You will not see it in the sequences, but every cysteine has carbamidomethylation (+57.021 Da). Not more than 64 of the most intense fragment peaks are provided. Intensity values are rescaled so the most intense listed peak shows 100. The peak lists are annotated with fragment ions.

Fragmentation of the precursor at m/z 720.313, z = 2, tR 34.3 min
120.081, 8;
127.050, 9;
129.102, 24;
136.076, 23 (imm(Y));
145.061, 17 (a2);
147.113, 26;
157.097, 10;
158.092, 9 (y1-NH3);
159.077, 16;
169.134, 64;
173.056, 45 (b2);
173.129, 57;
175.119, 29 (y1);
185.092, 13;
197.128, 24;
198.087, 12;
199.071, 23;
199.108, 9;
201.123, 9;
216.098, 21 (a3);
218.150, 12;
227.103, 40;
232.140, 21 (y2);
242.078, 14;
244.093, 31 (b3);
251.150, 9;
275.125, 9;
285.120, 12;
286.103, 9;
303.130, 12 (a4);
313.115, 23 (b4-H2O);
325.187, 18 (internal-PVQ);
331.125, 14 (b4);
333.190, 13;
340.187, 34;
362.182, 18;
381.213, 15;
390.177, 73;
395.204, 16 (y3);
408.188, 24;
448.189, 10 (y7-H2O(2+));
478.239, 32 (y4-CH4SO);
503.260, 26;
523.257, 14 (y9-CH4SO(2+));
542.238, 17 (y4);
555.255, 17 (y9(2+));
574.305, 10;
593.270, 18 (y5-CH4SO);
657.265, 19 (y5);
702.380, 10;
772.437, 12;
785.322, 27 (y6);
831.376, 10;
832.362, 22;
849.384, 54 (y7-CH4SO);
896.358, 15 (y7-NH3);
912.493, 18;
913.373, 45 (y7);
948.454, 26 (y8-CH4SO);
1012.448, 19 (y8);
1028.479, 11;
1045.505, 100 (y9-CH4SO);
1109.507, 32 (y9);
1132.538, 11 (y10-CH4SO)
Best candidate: N(+0.98)GASPVQQDM(+15.99)YGR [0.98]
Modified residues: deamidation on N1 and oxidation on M10; Elemental formula: C58H90N18O23S; Matched intensity: 51%; Bonds covered: 11 of 12; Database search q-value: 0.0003; Organism: Treponema denticola; Residues the ladder does not order: N1-G2

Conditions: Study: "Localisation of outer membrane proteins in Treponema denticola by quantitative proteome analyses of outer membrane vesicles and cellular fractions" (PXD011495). Material from Treponema denticola ATCC 35405 was analysed. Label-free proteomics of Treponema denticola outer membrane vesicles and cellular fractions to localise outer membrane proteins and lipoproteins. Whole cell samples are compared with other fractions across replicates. The sample: strain: ATCC 35405. The peptides come from proteins digested with trypsin. Mass spectrometer used: Q Exactive.